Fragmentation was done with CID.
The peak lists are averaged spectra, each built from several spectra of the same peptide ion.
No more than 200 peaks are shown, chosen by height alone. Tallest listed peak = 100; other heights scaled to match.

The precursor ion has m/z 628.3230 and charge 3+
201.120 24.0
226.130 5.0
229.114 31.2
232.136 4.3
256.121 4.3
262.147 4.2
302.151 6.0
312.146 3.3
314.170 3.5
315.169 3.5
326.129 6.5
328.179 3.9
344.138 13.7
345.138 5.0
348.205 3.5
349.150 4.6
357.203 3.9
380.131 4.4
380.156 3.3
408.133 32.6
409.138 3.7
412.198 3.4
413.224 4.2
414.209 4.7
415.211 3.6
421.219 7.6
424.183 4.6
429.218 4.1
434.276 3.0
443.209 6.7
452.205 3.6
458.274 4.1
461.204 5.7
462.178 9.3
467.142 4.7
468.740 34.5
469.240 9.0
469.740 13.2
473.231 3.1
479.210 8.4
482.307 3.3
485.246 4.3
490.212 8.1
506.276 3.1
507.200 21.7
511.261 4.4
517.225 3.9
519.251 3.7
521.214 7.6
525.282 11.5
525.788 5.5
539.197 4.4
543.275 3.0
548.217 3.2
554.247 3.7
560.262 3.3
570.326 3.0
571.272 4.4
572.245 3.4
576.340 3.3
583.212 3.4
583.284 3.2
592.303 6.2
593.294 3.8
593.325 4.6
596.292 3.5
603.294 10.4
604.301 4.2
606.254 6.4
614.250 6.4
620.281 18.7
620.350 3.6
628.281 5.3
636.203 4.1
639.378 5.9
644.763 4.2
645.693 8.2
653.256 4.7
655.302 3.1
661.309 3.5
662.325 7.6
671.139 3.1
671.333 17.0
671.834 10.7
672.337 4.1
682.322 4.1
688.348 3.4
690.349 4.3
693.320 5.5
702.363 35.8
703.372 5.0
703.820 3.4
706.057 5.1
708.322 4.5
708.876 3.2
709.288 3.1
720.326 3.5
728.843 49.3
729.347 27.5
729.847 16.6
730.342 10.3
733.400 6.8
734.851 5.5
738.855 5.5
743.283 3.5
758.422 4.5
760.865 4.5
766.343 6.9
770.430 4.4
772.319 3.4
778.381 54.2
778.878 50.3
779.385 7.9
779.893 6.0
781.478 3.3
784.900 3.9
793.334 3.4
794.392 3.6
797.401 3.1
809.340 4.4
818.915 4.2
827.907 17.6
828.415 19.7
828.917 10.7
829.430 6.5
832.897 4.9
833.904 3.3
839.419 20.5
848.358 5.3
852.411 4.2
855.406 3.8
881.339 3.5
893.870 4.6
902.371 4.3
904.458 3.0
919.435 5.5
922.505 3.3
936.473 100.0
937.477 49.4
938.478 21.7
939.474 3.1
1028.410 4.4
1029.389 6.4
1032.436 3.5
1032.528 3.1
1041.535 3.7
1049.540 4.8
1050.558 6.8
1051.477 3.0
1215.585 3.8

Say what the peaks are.
232.14 y2 | 490.21 y4 | 603.29 y5 | 302.15 y5++ | 702.36 y6 | 839.42 y7 | 936.47 y8 | 468.74 y8++ | 1049.54 y9 | 525.28 y9++ | 728.84 y12++ | 778.38 y13++ | 519.25 y13+++ | 827.91 y14++ | 229.11 b2 | 328.18 b3 | 919.44 y8-NH3 | 1032.53 y9-NH3 | 662.33 y11-H2O++ | 720.33 y12-NH3++ | 818.92 y14-H2O++ | 688.35 b12-H2O++ | 201.12 a2 | 314.17 internal VVD | 326.13 internal VDE-H2O | 344.14 internal VDE | 408.13 internal DEY | 443.21 internal VVDE | 507.20 internal VDEY | 511.26 internal YLPH | 521.21 internal DEYL | 345.14 internal VDE isotope | 409.14 internal DEY isotope | 469.24 y8++ isotope | 525.79 y9++ isotope | 604.30 y5 isotope | 703.37 y6 isotope | 729.35 y12++ isotope | 729.85 y12++ 2nd isotope | 730.34 y12++ 3rd isotope | 778.88 y13++ isotope | 779.39 y13++ 2nd isotope | 779.89 y13++ 3rd isotope | 828.42 y14++ isotope | 828.92 y14++ 2nd isotope | 829.43 y14++ 3rd isotope | 937.48 y8 isotope | 938.48 y8 2nd isotope | 939.47 y8 3rd isotope

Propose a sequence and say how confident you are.
DLVVDEYLPHVLEEGR (99%)